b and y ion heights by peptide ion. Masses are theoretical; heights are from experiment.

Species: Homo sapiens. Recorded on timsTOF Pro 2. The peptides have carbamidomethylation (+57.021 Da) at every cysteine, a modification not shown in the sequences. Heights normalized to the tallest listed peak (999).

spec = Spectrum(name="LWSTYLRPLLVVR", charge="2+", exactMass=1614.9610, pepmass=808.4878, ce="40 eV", productMz=[300.171, 387.203, 696.477, 1130.636, 1243.720, 1316.805, 1342.788], intensity=[377, 852, 999, 639, 884, 442, 164], ion=["b2", "b3", "y6", "b9", "b10", "y11", "b11"])

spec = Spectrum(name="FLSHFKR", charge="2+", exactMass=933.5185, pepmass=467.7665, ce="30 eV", productMz=[303.214, 348.192, 450.282, 485.251, 587.341, 674.373, 787.457], intensity=[43, 148, 321, 204, 417, 999, 109], ion=["y2", "b3", "y3", "b4", "y4", "y5", "y6"])

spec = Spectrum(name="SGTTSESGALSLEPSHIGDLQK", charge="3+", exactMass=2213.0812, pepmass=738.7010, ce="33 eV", productMz=[246.108, 275.171, 347.156, 434.188, 497.769, 560.304, 562.291, 563.231, 618.833, 650.263, 662.349, 754.409, 782.920, 810.447, 826.436, 890.957, 897.479, 934.473, 984.997, 994.532, 1064.032, 1091.521, 1123.574, 1236.658], intensity=[382, 580, 407, 493, 629, 592, 999, 345, 382, 123, 432, 321, 432, 136, 284, 308, 900, 728, 419, 839, 222, 321, 789, 456], ion=["b3", "y2", "b4", "b5", "y9^2+", "y5", "y10^2+", "b6", "y11^2+", "b7", "y12^2+", "y14^2+", "y15^2+", "y7", "y16^2+", "y17^2+", "y8", "y18^2+", "y19^2+", "y9", "y21^2+", "b12", "y10", "y11"])

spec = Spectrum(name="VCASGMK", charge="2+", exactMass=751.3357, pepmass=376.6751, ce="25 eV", productMz=[335.175, 418.175, 422.207, 493.244, 653.275], intensity=[294, 620, 273, 662, 999], ion=["y3", "b4", "y4", "y5", "y6"])

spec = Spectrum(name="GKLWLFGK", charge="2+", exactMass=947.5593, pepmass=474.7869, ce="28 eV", productMz=[204.134, 299.208, 351.203, 464.287, 485.287, 598.371, 650.366, 763.450], intensity=[254, 472, 926, 999, 91, 345, 944, 409], ion=["y2", "b3", "y3", "y4", "b4", "b5", "y5", "y6"])

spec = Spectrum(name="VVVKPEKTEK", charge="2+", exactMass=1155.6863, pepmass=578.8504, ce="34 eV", productMz=[377.203, 634.341, 731.393, 859.488, 958.557, 1010.588, 1057.625], intensity=[224, 551, 500, 999, 482, 861, 396], ion=["y3", "y5", "y6", "y7", "y8", "b9", "y9"])

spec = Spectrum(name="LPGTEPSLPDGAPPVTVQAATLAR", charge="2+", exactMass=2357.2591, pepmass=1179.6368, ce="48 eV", productMz=[1126.658, 1135.563, 1223.711, 1351.769, 1563.849], intensity=[189, 471, 471, 377, 999], ion=["y11", "b12", "y12", "y14", "y16"])

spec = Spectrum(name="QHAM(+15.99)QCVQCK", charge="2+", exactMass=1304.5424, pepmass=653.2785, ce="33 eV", productMz=[307.143, 435.202, 484.197, 534.270, 694.301, 822.360, 1040.432, 1177.491], intensity=[999, 830, 661, 519, 545, 350, 130, 779], ion=["y2", "y3", "b4", "y4", "y5", "y6", "y8", "y9"])

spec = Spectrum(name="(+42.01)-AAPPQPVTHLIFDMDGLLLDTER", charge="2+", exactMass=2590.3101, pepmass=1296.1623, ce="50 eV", productMz=[405.209, 520.236, 746.404, 916.510, 1162.577], intensity=[466, 999, 719, 573, 466], ion=["y3", "y4", "y6", "y8", "y10"])

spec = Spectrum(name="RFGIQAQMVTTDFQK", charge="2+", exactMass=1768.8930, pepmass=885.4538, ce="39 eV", productMz=[304.177, 422.240, 638.314, 739.362, 801.437, 932.477, 1233.641, 1348.668, 1495.736], intensity=[813, 743, 511, 999, 232, 232, 232, 999, 697], ion=["b2", "y3", "y5", "y6", "b7", "b8", "b11", "b12", "b13"])

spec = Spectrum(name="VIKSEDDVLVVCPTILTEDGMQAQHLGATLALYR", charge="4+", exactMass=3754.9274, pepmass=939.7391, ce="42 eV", productMz=[341.255, 500.271, 522.303, 549.806, 635.388, 679.355, 721.399, 778.405, 787.383, 864.494, 872.944, 886.452, 937.465, 942.013, 987.989, 999.536, 1044.531, 1098.604, 1101.073, 1114.637, 1158.079, 1197.672, 1200.123, 1242.695, 1280.138, 1329.673, 1357.703, 1379.207], intensity=[572, 435, 85, 538, 427, 222, 213, 452, 85, 94, 282, 598, 230, 726, 726, 999, 94, 85, 598, 85, 299, 102, 111, 171, 179, 384, 188, 196], ion=["b3", "b9^2+", "y4", "b10^2+", "y5", "b12^2+", "y13^2+", "b14^2+", "b7", "y8", "y16^2+", "b8", "y17^2+", "b17^2+", "y18^2+", "b9", "y19^2+", "b10", "y20^2+", "y10", "b21^2+", "b11", "y22^2+", "y11", "y23^2+", "y24^2+", "b12", "y25^2+"])

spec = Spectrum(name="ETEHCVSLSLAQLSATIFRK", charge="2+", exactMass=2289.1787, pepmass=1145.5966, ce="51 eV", productMz=[497.199, 657.230, 756.298, 822.483, 1227.567, 1334.779, 1355.626, 1534.895, 1555.742], intensity=[874, 803, 767, 767, 178, 446, 660, 553, 999], ion=["b4", "b5", "b6", "y7", "b11", "y12", "b12", "y14", "b14"])

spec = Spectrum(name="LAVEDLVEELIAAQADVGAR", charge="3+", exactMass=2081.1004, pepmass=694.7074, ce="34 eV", productMz=[303.178, 402.246, 413.239, 517.273, 528.266, 588.310, 641.350, 716.369, 740.419, 787.406, 858.443, 971.527, 998.504, 1111.588, 1342.696], intensity=[185, 185, 243, 655, 176, 269, 487, 277, 722, 999, 227, 218, 168, 92, 84], ion=["y3", "y4", "b4", "y5", "b5", "y6", "b6", "y7", "b7", "y8", "y9", "y10", "b9", "b10", "y13"])

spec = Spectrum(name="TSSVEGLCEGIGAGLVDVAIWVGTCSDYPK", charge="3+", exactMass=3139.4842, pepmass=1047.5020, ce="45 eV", productMz=[244.166, 375.187, 407.229, 504.230, 522.256, 606.771, 609.288, 663.313, 674.336, 748.366, 769.319, 834.366, 870.366, 927.388, 963.409, 975.985, 1026.456, 1133.514, 1154.070, 1190.536, 1212.535, 1234.085, 1261.573, 1318.594, 1325.620, 1396.657, 1530.747, 1610.752, 1645.774], intensity=[385, 253, 638, 253, 770, 313, 999, 373, 541, 554, 734, 554, 132, 686, 951, 253, 614, 265, 120, 156, 951, 759, 457, 277, 241, 253, 120, 169, 156], ion=["y2", "b4", "y3", "b5", "y4", "y10^2+", "y5", "y11^2+", "b7", "y13^2+", "y6", "b8", "y7", "y8", "b9", "y18^2+", "y9", "b11", "y22^2+", "b12", "y10", "y23^2+", "b13", "b14", "y11", "y12", "b16", "y14", "b17"])